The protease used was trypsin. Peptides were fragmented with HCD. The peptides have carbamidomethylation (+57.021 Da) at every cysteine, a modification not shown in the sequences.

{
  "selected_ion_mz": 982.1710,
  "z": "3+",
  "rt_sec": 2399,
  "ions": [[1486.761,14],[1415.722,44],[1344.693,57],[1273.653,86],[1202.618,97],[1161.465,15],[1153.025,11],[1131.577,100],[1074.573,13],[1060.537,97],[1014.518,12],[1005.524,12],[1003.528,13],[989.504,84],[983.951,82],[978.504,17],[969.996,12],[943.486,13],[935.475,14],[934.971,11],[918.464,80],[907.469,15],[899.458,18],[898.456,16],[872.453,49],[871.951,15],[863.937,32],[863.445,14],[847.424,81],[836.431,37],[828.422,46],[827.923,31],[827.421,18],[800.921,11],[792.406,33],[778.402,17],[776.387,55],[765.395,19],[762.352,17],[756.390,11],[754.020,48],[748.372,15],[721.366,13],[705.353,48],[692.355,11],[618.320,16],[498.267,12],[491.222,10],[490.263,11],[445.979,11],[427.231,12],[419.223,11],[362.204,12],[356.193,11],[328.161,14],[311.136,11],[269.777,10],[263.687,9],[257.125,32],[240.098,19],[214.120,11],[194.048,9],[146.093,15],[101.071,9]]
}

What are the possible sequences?
QQAYRDKLAQQQAAAAAAAAAAASQQGSAK
Certainty: very strong

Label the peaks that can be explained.
a1 at 101.071, internal AAA at 214.120, b2-NH3 at 240.098, b2 at 257.125, b3-NH3 at 311.136, b3 at 328.161, y4 at 362.204, y5 at 490.263, b4 at 491.222, y6 at 618.320, y7 at 705.353, b12-NH3++ at 721.366, b13-H2O++ at 756.390, b6 at 762.352, b13++ at 765.395, y8 at 776.387, b14-NH3++ at 792.406, b14++ at 800.921, b15-H2O++ at 827.421, b15-NH3++ at 827.923, b15-NH3++ 13C at 828.422, b15++ at 836.431, y9 at 847.424, b16-NH3++ at 863.445, b16++ at 871.951, b17-H2O++ at 898.456, b17++ at 907.469, y10 at 918.464, b19-NH3++ at 969.996, b19++ at 978.504, y11 at 989.504, b8 at 1003.528, b20-NH3++ at 1005.524, y12 at 1060.537, b9 at 1074.573, y13 at 1131.577, b10 at 1202.618, y15 at 1273.653, y16 at 1344.693, y17 at 1415.722, y18 at 1486.761

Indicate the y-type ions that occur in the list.
y4, y5, y6, y7, y8, y9, y10, y11, y12, y13, y15, y16, y17 and y18.